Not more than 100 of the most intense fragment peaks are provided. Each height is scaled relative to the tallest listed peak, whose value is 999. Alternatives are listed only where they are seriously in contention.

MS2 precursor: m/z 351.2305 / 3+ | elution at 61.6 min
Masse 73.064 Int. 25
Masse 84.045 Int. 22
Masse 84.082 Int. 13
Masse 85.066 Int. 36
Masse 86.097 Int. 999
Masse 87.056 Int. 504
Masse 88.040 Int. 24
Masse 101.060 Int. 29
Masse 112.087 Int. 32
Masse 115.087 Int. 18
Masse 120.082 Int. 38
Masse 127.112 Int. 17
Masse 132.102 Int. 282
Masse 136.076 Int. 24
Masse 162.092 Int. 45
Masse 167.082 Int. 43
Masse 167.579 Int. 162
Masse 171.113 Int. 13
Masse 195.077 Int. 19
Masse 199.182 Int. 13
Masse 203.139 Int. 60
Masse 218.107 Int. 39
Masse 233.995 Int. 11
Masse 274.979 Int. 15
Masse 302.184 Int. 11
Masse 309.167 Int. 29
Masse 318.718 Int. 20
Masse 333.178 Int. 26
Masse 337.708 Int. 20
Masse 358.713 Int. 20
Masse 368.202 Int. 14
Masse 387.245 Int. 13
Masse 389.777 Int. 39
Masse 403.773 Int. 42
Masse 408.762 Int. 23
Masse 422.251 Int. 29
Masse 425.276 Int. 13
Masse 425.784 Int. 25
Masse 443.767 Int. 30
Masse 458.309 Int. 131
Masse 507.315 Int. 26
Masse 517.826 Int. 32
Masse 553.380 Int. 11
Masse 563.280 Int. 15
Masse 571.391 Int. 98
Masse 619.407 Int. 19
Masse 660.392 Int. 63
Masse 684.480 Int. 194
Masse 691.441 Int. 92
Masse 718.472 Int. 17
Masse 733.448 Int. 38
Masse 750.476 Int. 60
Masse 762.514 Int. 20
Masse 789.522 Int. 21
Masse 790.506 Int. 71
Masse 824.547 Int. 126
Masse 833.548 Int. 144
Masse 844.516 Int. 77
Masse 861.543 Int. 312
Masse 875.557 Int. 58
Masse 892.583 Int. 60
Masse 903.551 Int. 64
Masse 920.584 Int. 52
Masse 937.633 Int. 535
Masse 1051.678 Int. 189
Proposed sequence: NPRLLRVAL (0.99)
Chemical formula: C47H86N16O11
Error: +3.3 ppm
Share of listed intensity explained: 63%
Residues whose order the peaks leave open: P2-R3
Peaks accounted for:
- y(1), 132.10
- y(2), 203.14
- y(4), 458.31
- y(5), 571.39
- y(6), 684.48
- y(8), 937.63
- b(3), 368.20
- b(6), 750.48
- b(7)++, 425.28
- b(8), 920.58
- b(2)-NH3, 195.08
- b(6)-NH3, 733.45
- b(8)-NH3, 903.55
- a(1), 87.06
- a(8), 892.58
- parent, 1051.68
- internal-VA, 171.11
- immonium L/I, 86.10
- immonium R-NH3, 112.09

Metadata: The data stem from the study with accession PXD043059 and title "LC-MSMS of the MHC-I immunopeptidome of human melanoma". The biological material was derived from Homo sapiens. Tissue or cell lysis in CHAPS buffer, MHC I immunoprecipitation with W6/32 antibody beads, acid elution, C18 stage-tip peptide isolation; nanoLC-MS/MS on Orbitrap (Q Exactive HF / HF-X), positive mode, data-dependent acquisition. Recorded for this sample: extract: MHC class I immunoprecipitated peptides. The peptides were not produced by a protease digestion step.